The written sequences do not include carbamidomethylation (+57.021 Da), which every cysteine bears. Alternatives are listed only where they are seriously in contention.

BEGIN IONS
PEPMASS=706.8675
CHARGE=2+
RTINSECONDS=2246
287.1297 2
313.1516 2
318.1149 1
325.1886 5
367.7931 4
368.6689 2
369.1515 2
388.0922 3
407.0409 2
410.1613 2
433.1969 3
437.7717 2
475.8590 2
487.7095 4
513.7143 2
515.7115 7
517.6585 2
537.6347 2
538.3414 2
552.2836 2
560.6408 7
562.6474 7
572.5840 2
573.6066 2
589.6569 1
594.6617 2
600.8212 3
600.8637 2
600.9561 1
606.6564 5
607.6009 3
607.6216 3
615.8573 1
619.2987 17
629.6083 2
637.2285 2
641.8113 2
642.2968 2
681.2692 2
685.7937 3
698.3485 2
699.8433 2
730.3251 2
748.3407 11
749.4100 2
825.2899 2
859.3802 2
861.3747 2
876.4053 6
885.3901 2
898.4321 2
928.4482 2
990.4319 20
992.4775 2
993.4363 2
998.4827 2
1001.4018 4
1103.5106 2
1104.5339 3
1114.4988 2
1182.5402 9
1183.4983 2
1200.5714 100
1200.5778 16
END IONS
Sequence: LVPLNQESVEER [99%]
Mods: none; Calculated monoisotopic mass: 1411.7307 Da; Mass error: -7.3 ppm; Matched intensity: 26%; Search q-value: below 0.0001; From protein: Nuclear pore complex protein Nup93 (NUP93, A5PJZ5); Position in protein: 719-730; Species: Bos taurus; Observed mass: 1411.720 Da; Order not shown by the fragments: L1-V2, S8-V9, E10-R12
Marked peaks: 287.13 -> y2-NH3; 433.20 -> y3; 619.30 -> y5; 641.81 -> y11-NH3^2; 698.35 -> parent-NH3^2; 730.33 -> y6-H2O; 748.34 -> y6; 859.38 -> y7-NH3; 876.41 -> y7; 990.43 -> y8; 1103.51 -> y9; 1200.58 -> y10

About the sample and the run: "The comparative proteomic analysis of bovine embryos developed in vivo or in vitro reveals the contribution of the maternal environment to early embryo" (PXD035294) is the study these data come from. Origin (species): Bos taurus. The proteins were cleaved with trypsin. Instrument = timsTOF.